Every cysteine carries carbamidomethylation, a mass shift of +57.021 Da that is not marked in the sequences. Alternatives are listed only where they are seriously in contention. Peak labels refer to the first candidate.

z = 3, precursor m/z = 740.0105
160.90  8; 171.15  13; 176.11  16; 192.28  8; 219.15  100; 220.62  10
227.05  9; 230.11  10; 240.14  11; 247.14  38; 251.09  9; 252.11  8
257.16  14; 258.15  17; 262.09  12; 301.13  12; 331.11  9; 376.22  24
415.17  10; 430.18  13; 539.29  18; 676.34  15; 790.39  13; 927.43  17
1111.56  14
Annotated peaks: a2+ (219.15), internal TQ (230.11), b2+ (247.14), internal HN (252.11), y2-H2O+ (257.16), y2-NH3+ (258.15), internal TC (262.09), y3+ (376.22), internal NHY (415.17), y4+ (539.29), y5+ (676.34), y6+ (790.39), y7+ (927.43), y9+ (1111.56)
Peptide: VFTCSVM[Oxidation]HEALHNHYTQK
Est. probability: 90%
PTMs: oxidation on M7
Precursor error: +0.1 ppm
Intensity explained: 72%
Backbone bonds with an ion: 7 of 17
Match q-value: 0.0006
Precursor neutral mass: 2217.010 Da
Cleavage: one end was not made by the enzyme
Stretches of unproven order: V1-F2, T3-E9, A10-L11, T16-K18

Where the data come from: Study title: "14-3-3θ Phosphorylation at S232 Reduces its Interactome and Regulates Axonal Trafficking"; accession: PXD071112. Taxonomy: Mus musculus. Conditions of this sample: material: cerebral cortex; genotype: Cre control; sex: female; time: 3 months of age; extract: anti-14-3-3θ immunoprecipitation. The protease used was trypsin. Fragmentation: HCD; instrument: LTQ Orbitrap Velos.